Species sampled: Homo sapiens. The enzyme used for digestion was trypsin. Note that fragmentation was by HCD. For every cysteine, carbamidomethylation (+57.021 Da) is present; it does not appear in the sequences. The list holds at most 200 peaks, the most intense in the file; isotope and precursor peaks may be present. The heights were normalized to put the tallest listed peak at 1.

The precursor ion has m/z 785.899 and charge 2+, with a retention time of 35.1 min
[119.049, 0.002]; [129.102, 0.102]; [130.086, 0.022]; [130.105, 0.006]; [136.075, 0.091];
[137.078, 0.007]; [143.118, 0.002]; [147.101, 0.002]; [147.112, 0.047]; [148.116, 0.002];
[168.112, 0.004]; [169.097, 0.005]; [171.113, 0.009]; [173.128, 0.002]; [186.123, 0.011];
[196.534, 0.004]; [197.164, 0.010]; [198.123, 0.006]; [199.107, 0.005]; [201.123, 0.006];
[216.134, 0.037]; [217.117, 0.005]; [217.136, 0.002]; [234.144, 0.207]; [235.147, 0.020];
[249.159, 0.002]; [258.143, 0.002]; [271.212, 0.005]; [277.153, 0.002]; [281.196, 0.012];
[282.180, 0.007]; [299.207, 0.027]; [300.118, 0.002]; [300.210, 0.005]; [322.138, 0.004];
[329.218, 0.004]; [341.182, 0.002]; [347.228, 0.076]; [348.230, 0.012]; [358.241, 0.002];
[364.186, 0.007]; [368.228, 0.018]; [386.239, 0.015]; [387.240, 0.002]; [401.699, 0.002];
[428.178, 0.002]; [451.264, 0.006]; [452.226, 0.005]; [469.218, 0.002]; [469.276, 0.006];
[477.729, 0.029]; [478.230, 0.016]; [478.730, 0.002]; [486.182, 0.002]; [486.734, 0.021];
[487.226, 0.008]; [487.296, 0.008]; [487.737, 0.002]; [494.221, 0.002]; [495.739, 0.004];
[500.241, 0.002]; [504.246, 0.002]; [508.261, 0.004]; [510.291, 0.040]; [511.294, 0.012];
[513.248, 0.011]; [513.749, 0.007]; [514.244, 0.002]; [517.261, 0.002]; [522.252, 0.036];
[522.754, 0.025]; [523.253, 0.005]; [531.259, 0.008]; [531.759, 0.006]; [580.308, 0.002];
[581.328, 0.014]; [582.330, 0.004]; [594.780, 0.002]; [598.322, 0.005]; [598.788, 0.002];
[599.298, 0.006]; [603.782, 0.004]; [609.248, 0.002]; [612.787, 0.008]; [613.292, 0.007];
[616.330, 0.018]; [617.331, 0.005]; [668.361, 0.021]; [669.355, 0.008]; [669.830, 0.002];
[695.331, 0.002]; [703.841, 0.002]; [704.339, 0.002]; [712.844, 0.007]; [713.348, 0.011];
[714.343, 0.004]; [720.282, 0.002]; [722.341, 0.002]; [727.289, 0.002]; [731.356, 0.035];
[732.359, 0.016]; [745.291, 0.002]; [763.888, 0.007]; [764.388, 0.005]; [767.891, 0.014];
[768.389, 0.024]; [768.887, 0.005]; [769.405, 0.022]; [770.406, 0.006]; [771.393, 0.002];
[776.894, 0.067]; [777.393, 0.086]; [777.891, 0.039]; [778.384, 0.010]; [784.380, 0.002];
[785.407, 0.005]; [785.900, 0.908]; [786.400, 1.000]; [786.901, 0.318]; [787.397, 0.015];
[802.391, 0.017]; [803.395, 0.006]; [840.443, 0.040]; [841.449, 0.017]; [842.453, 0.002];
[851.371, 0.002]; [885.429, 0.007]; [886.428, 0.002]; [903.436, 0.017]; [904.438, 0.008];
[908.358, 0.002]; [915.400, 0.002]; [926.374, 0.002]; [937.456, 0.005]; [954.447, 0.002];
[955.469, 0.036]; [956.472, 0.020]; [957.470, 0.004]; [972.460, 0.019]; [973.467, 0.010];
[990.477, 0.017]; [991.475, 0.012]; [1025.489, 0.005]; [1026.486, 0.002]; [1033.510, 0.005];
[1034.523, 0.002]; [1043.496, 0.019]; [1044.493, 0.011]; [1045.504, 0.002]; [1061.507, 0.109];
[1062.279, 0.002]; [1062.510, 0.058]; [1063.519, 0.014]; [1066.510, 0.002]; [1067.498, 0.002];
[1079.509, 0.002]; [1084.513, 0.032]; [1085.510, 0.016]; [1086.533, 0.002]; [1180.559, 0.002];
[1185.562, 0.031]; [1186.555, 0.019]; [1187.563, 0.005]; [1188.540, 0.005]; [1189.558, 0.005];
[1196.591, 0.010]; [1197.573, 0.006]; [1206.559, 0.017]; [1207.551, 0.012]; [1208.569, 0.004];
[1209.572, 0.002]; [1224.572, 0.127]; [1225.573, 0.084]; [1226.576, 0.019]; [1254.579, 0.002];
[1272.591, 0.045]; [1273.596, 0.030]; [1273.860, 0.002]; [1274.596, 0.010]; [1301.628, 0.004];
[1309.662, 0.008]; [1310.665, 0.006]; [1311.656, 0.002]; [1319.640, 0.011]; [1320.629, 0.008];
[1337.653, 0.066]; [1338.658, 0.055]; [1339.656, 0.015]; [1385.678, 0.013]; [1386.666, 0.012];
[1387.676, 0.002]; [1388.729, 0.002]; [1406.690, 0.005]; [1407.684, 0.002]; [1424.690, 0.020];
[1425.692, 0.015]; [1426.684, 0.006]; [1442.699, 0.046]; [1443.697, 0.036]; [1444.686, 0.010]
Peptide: KGLSTEDATSAYISK
ID confidence: high
Next best: none in contention
PTMs: none
Chemical formula: C67H111N17O26
Share of listed intensity explained: 93%
Backbone bonds with an ion: 14 of 14
Protein: Acyl-CoA-binding domain-containing protein 7 (ACBD7, Q8N6N7)
Position in protein: 64-78
Peaks accounted for: 129.102 -> y1-H2O, 130.086 -> y1-NH3, 130.105 -> y1-H2O iso1, 136.075 -> imm(Y), 137.078 -> imm(Y) iso1, 143.118 -> int(GL-CO), 147.112 -> y1, 148.116 -> y1 iso1, 168.112 -> b2-H2O, 169.097 -> b2-NH3, 171.113 -> int(GL), 173.128 -> int(LS-CO), 186.123 -> b2, 201.123 -> int(LS), 216.134 -> y2-H2O, 217.117 -> y2-NH3, 217.136 -> y2-H2O iso1, 234.144 -> y2, 235.147 -> y2 iso1, 249.159 -> int(YI-CO), 258.143 -> int(GLS), 271.212 -> a3, 277.153 -> int(YI), 281.196 -> b3-H2O, 282.180 -> b3-NH3, 299.207 -> b3, 300.210 -> b3 iso1, 322.138 -> int(SAY), 329.218 -> y3-H2O, 347.228 -> y3, 348.230 -> y3 iso1, 358.241 -> a4, 364.186 -> int(YIS), 368.228 -> b4-H2O, 386.239 -> b4, 387.240 -> b4 iso1, 401.699 -> b8++, 452.226 -> b9++, 469.276 -> b5-H2O, 486.734 -> b10-H2O++, 487.226 -> b10-NH3++, 495.739 -> b10++, 510.291 -> y4, 511.294 -> y4 iso1, 522.252 -> b11-H2O++, 522.754 -> b11-H2O++ iso1, 523.253 -> b11-H2O++ iso2, 531.259 -> b11++, 531.759 -> b11++ iso1, 581.328 -> y5, 582.330 -> y5 iso1, 598.322 -> b6-H2O, 599.298 -> b6-NH3, 603.782 -> b12-H2O++, 612.787 -> b12++, 613.292 -> b12++ iso1, 616.330 -> b6, 617.331 -> b6 iso1, 668.361 -> y6, 703.841 -> b14-H2O++, 704.339 -> b14-NH3++, 712.844 -> b14++, 713.348 -> b7-H2O, 731.356 -> b7, 732.359 -> b7 iso1, 769.405 -> y7, 770.406 -> y7 iso1, 776.894 -> p-H2O++, 777.393 -> p-NH3++, 777.891 -> p-NH3++ iso1, 785.900 -> p++, 786.400 -> p++ iso1, 786.901 -> p++ iso2, 787.397 -> p++ iso3, 802.391 -> b8, 803.395 -> b8 iso1, 840.443 -> y8, 841.449 -> y8 iso1, 842.453 -> y8 iso2, 885.429 -> b9-H2O, 886.428 -> b9-H2O iso1, 903.436 -> b9, 904.438 -> b9 iso1, 937.456 -> y9-H2O, 955.469 -> y9, 956.472 -> y9 iso1, 957.470 -> y9 iso2, 972.460 -> b10-H2O, 973.467 -> b10-H2O iso1, 990.477 -> b10, 991.475 -> b10 iso1, 1033.510 -> a11, 1043.496 -> b11-H2O, 1044.493 -> b11-H2O iso1, 1045.504 -> b11-H2O iso2, 1061.507 -> b11, 1062.510 -> b11 iso1, 1063.519 -> b11 iso2, 1066.510 -> y10-H2O, 1084.513 -> y10, 1085.510 -> y10 iso1, 1185.562 -> y11, 1186.555 -> y11 iso1, 1187.563 -> y11 iso2, 1206.559 -> b12-H2O, 1224.572 -> b12, 1225.573 -> b12 iso1, 1226.576 -> b12 iso2, 1254.579 -> y12-H2O, 1272.591 -> y12, 1273.596 -> y12 iso1, 1274.596 -> y12 iso2, 1309.662 -> a13, 1310.665 -> a13 iso1, 1319.640 -> b13-H2O, 1337.653 -> b13, 1338.658 -> b13 iso1, 1339.656 -> b13 iso2, 1385.678 -> y13, 1424.690 -> b14, 1425.692 -> b14 iso1, 1426.684 -> b14 iso2, 1442.699 -> y14, 1443.697 -> y14 iso1